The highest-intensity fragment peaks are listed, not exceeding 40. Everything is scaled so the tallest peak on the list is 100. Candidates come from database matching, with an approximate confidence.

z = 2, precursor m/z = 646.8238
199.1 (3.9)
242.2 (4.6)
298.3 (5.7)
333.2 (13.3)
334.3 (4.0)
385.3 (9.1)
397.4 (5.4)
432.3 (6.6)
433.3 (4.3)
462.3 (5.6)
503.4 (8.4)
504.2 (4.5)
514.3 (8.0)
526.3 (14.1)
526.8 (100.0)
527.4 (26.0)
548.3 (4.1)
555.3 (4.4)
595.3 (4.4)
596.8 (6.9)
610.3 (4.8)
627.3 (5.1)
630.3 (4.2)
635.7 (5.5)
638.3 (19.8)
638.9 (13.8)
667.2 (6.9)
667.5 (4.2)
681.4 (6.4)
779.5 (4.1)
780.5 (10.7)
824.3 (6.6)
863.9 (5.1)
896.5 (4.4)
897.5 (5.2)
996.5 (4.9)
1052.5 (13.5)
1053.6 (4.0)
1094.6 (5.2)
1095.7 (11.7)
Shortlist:
1) TPDAELYAVASR 99%
Modifications: none; Chemical formula: C56H89N15O20; Theoretical neutral mass: 1291.6408 Da; Precursor mass error: -6.0 ppm; Explained intensity: 18%; Cleavages seen: 7 of 11
Fragment ions: 333.2 y3; 385.3 b4; 503.4 y5; 514.3 b5; 432.3 y4; 1094.6 y10; 627.3 b6; 610.3 b6-NH3; 779.5 y7; 199.1 b2

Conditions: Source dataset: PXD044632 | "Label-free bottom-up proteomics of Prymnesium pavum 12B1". The sample was prepared from Prymnesium parvum. Recorded for this sample: strain: 12B1; material: lyophilized cell pellet; extract: tryptic peptides (urea/SDS lysate). The protease used was trypsin. Acquisition: CID on Orbitrap Fusion. Fragment m/z values are accurate only to about 0.5.